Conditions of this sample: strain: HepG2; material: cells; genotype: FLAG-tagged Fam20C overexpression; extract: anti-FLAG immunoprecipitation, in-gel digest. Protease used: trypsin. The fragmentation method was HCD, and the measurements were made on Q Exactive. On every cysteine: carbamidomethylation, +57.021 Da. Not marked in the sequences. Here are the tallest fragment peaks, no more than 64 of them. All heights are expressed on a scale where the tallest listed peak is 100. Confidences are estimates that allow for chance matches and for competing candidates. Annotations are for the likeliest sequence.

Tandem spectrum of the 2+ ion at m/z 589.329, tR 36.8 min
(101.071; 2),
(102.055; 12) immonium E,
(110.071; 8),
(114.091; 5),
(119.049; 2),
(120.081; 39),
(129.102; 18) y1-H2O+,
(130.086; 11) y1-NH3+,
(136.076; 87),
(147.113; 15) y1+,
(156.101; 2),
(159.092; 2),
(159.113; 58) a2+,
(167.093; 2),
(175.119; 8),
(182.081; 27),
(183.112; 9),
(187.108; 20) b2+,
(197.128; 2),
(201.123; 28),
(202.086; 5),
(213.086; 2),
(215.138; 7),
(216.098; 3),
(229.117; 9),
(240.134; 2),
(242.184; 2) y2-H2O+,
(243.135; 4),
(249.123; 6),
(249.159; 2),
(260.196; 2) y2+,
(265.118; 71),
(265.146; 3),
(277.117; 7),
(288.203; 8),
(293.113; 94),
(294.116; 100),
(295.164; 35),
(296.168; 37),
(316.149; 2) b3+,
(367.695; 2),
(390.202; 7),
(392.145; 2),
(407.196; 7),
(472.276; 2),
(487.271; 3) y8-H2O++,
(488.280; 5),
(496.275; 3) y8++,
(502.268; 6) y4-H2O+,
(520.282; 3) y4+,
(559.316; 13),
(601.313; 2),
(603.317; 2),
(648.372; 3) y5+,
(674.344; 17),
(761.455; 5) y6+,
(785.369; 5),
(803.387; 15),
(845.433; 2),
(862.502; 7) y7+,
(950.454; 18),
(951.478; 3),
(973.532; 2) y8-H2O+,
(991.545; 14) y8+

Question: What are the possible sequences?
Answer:
  SVETLKEMIK	almost certain, 99%

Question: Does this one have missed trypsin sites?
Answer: The peptide has 1, after K6.